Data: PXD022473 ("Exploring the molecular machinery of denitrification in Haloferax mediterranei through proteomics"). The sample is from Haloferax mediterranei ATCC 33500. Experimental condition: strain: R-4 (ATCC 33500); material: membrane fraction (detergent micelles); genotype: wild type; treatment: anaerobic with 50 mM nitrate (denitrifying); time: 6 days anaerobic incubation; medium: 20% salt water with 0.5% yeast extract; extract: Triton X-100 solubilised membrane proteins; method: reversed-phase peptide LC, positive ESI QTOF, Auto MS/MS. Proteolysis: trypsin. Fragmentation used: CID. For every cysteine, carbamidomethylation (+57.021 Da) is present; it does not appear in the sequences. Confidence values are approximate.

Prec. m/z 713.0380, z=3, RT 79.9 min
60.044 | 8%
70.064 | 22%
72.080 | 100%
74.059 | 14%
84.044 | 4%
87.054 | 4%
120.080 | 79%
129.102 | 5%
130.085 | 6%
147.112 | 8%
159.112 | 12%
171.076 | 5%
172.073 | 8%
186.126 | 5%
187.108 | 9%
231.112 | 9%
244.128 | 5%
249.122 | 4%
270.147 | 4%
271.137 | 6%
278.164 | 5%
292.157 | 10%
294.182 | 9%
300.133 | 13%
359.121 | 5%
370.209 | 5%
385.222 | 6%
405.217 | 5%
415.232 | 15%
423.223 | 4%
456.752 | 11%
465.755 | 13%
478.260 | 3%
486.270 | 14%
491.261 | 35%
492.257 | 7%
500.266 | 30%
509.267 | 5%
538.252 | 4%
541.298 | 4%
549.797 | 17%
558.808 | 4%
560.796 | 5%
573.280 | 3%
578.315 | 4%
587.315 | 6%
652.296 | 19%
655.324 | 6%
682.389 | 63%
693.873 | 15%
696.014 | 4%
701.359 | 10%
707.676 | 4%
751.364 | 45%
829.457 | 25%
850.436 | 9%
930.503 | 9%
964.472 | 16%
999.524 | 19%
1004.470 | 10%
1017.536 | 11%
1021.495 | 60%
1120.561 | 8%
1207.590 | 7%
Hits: {"RVETPVFTSVGNVVNDEFK": "confident, 99%"}
PTMs: none
Elemental formula: C95H149N25O31
Monoisotopic mass: 2136.0851 Da
Precursor mass error: +3.3 ppm
Matched intensity: 86%
Backbone bonds with an ion: 15 of 18
Observed mass: 2136.092 Da
Peaks accounted for: 147.112 (y1); 74.059 (y1^2); 294.182 (y2); 423.223 (y3); 538.252 (y4); 652.296 (y5); 751.364 (y6); 850.436 (y7); 964.472 (y8); 1021.495 (y9); 1120.561 (y10); 560.796 (y10^2); 1207.590 (y11); 385.222 (b3); 486.270 (b4); 682.389 (b6); 829.457 (b7); 415.232 (b7^2); 930.503 (b8); 465.755 (b8^2); 1017.536 (b9); 509.267 (b9^2); 558.808 (b10^2); 587.315 (b11^2); 693.873 (b13^2); 129.102 (y1-18); 130.085 (y1-17); 405.217 (y3-18); 1004.470 (y9-17); 120.080 (b2-17^2); 456.752 (b8-18^2); 999.524 (b9-18); 500.266 (b9-18^2); 549.797 (b10-18^2); 578.315 (b11-18^2); 159.112 (int(SV-28)); 172.073 (int(GN)); 187.108 (int(SV)); 231.112 (int(FT-18)); 244.128 (int(SVG)); 249.122 (int(FT)); 359.121 (int(NDE)); 370.209 (int(VGNV)); 60.044 (immonium S); 70.064 (immonium P); 72.080 (immonium V); 84.044 (immonium E-18); 87.054 (immonium N)